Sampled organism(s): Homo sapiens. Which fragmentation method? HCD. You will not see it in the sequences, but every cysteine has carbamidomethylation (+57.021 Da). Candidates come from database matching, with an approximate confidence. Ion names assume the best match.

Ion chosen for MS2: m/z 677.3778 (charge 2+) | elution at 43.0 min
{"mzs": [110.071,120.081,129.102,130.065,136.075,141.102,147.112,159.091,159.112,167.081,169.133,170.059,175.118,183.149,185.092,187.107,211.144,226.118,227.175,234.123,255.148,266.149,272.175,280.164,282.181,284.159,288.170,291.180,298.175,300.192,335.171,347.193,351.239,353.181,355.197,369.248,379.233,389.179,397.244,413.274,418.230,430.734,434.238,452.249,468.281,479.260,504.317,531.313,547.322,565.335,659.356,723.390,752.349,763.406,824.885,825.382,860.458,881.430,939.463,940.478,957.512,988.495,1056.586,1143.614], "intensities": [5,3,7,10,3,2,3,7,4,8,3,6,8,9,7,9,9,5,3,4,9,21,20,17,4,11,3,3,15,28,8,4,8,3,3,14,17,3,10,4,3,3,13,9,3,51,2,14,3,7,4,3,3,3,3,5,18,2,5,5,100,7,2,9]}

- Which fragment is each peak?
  {"175.118": "y1 +R", "763.406": "y6", "860.458": "y7 +P", "430.734": "y7^2+", "957.512": "y8 +P", "479.260": "y8^2+", "1056.586": "y9 +V", "1143.614": "y10 +S", "211.144": "b2 +LP", "298.175": "b3 +S", "397.244": "b4 +V", "434.238": "y3-17", "659.356": "y5-17", "940.478": "y8-17", "280.164": "b3-18", "379.233": "b4-18", "183.149": "a2", "369.248": "a4", "159.112": "internal-SV-28", "167.081": "internal-PS-18", "185.092": "internal-PS", "187.107": "internal-SV", "226.118": "internal-PQ", "266.149": "internal-PSV-18", "284.159": "internal-PSV", "389.179": "internal-PQY", "136.075": "imm Y"}

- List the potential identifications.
  LPSVPPSPQYIR (near certain, 99%)

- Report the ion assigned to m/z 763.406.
  The peak at m/z 763.406 is assigned to y6, which represents the last 6 residues (SPQYIR), charge 1+.

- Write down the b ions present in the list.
  b2, b3 and b4.

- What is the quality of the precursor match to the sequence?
  Theoretical m/z 677.3799; mass error -3.1 ppm.

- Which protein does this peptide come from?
  Acetyl-coenzyme A thioesterase (ACOT12, Q8WYK0), residues 476 to 487.